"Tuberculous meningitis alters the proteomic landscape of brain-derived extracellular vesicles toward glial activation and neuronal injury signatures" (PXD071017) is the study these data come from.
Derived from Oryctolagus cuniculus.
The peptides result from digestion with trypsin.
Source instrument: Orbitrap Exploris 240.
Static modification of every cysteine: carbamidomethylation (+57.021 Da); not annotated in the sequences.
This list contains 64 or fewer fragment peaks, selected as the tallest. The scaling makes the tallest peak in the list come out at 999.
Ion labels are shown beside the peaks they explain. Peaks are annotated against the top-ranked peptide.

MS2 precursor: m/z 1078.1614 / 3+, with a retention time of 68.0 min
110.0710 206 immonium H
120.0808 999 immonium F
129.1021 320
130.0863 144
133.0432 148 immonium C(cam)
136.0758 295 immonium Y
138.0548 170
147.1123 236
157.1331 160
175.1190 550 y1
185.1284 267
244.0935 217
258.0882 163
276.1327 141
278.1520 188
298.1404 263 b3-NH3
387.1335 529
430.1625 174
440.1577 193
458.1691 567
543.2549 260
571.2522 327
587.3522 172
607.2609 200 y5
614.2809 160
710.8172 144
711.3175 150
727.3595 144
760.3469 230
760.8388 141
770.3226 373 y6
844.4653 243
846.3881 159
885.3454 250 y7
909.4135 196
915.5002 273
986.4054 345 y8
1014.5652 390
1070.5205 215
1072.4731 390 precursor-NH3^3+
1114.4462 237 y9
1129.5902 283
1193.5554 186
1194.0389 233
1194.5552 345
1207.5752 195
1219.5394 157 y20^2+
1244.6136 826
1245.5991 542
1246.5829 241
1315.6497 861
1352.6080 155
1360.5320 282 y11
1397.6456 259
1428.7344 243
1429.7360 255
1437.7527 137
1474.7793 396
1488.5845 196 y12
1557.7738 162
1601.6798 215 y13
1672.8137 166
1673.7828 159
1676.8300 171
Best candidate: VSQGHNGDLYFSNVILQDMQTDYSCNAR (90%)
Mods: only the fixed ones
Formula: C136H206N40O48S2
Monoisotopic mass: 3231.4350 Da
Taxon: Oryctolagus cuniculus